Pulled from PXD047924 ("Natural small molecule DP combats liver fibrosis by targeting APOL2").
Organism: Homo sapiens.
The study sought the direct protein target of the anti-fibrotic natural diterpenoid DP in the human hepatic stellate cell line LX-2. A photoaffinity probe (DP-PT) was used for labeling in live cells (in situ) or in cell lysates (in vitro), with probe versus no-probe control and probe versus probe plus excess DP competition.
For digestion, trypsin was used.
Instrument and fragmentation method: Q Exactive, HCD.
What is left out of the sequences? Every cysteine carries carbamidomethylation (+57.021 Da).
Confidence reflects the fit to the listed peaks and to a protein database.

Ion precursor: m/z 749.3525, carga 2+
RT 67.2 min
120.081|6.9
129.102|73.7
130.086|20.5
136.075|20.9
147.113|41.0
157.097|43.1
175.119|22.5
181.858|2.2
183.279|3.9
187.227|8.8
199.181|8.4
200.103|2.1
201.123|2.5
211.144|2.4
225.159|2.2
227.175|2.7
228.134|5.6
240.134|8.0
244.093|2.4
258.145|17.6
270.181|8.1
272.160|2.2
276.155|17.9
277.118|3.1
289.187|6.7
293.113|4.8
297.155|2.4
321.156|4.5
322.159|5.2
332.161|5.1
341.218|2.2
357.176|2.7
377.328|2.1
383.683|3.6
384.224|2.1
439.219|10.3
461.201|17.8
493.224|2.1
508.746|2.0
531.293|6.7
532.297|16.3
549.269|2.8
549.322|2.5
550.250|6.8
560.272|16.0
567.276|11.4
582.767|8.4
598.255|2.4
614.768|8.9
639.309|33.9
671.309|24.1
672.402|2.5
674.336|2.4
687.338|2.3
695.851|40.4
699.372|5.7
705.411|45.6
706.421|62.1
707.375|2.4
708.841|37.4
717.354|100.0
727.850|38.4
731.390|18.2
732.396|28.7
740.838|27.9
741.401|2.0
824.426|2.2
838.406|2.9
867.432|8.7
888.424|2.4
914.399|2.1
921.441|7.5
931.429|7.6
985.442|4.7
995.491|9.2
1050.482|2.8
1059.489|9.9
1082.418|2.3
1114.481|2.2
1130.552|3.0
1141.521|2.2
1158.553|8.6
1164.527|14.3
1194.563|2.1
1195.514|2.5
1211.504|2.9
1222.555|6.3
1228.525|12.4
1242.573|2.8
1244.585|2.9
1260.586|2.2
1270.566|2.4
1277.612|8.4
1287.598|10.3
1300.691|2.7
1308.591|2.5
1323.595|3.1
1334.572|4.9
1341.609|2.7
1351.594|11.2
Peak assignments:
mz,ion
147.113,y1 +K
276.155,y2 +E
439.219,y3 +Y
567.276,y4 +Q
838.406,y6 +RD
985.442,y7 +M[+15.9949]
493.224,y7++
1114.481,y8 +E
1228.525,y9 +N
614.768,y9++
1341.609,y10 +L
671.309,y10++
157.097,b1 +[+43.0058]-I
270.181,b2 +L
384.224,b3 +N
931.429,b7
1059.489,b8 +Q
1222.555,b9 +Y
1351.594,b10 +E
130.086,y1-NH3
258.145,y2-H2O
549.269,y4-H2O
550.250,y4-NH3
921.441,y7-CH4SO
1050.482,y8-CH4SO
1164.527,y9-CH4SO
1211.504,y9-NH3
582.767,y9-CH4SO++
1277.612,y10-CH4SO
1323.595,y10-H2O
639.309,y10-CH4SO++
867.432,b7-CH4SO
914.399,b7-NH3
995.491,b8-CH4SO
1158.553,b9-CH4SO
1287.598,b10-CH4SO
1334.572,b10-NH3
129.102,a1
1194.563,a9
717.354,p-CH4SO++
740.838,p-NH3++
357.176,int. LNE
136.075,Imm-Y
Proposed sequence: [+43.0058]-ILNEM[+15.9949]RDQYEK, highly likely
Modified residues: carbamylation on the N-terminus and oxidation on M5; Calculated mass: 1496.6929 Da; Share of listed intensity explained: 56%; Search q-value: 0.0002; Residues whose order the peaks leave open: R6-D7